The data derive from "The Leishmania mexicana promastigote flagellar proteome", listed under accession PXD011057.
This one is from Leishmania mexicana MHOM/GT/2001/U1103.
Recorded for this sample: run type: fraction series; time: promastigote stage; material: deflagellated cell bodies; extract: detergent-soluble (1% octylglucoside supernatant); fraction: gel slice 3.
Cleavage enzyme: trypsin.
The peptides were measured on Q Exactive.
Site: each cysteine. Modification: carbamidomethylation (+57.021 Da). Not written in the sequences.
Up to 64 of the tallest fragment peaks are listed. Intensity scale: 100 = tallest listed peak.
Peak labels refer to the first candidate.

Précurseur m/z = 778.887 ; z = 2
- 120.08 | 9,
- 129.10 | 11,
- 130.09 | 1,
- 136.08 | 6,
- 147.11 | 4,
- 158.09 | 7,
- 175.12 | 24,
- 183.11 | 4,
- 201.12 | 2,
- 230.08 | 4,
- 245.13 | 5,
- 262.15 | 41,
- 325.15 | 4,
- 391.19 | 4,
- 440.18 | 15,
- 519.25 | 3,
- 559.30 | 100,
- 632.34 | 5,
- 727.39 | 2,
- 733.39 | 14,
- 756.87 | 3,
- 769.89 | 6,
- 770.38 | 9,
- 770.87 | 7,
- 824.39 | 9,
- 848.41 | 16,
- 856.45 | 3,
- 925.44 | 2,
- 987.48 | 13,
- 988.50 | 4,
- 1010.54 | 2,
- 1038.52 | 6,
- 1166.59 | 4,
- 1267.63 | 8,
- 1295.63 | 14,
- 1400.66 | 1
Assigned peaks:
- y1, 175.12
- y2, 262.15
- y3, 391.19
- y4, 519.25
- y5, 632.34
- y6, 733.39
- y7, 848.41
- y9++, 559.30
- b3, 325.15
- b4, 440.18
- b7, 824.39
- b8, 925.44
- b9, 1038.52
- b10, 1166.59
- b11, 1295.63
- y1-NH3, 158.09
- y2-NH3, 245.13
- y8-NH3, 987.48
- a2, 183.11
- a11, 1267.63
- precursor-H2O++, 769.89
- precursor-NH3++, 770.38
- int ND, 230.08
Candidates:
* (pyro)-QVNDIRDTLQESR [0.99]
Mods: cyclisation to pyroglutamate on the N-terminus; Protein match: Intraflagellar transport protein-like protein (LMXM_22_1370, E9AVW9); Location: 249-261; Stretches of unproven order: Q1-N3, I5-R6